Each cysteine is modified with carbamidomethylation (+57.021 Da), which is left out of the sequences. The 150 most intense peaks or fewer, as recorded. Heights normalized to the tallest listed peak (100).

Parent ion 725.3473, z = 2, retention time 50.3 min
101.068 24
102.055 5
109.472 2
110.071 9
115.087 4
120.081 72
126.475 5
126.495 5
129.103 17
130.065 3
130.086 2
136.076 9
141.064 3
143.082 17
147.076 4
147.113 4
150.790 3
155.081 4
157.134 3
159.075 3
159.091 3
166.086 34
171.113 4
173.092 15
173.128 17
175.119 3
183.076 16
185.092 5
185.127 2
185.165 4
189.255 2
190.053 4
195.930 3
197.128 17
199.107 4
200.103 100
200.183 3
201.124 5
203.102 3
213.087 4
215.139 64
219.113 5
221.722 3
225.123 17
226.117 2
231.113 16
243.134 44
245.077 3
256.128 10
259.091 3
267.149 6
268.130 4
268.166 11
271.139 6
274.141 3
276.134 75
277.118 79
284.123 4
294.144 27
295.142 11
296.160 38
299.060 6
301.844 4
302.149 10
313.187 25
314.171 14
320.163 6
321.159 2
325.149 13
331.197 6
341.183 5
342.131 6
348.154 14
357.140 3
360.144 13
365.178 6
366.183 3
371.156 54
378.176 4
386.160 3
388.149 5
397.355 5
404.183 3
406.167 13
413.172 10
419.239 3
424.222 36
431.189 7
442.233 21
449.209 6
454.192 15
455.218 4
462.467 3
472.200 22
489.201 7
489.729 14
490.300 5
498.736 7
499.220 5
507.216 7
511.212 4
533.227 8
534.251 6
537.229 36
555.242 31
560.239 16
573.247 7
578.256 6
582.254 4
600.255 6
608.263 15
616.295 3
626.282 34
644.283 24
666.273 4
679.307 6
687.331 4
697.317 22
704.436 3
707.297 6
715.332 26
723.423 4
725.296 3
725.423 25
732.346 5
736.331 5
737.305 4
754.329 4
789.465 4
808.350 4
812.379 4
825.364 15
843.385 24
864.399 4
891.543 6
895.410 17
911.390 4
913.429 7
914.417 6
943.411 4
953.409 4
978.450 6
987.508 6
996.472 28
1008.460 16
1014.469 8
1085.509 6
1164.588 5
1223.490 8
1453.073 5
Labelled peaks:
166.086  y1 +F
294.144  y2 +Q
365.178  y3 +A
1008.460  y10
243.134  b2 +EI
314.171  b3 +A
442.233  b4 +Q
812.379  b8
913.429  b9 +T
1014.469  b10 +T
1085.509  b11 +A
276.134  y2-18
277.118  y2-17
348.154  y3-17
225.123  b2-18
296.160  b3-18
424.222  b4-18
895.410  b9-18
996.472  b10-18
102.055  a1
215.139  a2
256.128  int(PTG)
271.139  int(AAQ)
274.141  int(TTA)
313.187  int(IAQ)
371.156  int(PTGD)
472.200  int(PTGDT)
573.247  int(PTGDTT)
120.081  F immonium
366.183  y3 M+1
Putative peptide: EIAQPTGDTTAAQF, firm
PTMs: none | Theoretical neutral mass: 1448.6783 Da | Error: +1.2 ppm | Share of listed intensity explained: 43% | Organism: Sordaria macrospora | Peptide ends: one end was not made by the enzyme | Order taken from the database: E1-I2, P5-D8

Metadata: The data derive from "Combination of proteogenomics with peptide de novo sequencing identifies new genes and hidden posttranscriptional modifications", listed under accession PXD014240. Sample: Sordaria macrospora. Conditions of this sample: strain: R19027 (wild type); genotype: wild type; genome: PRJNA391581; material: mycelium; time: 7 days; medium: BMM liquid medium; method: trypsin digestion, pH 8. Peptides were produced with trypsin as the protease.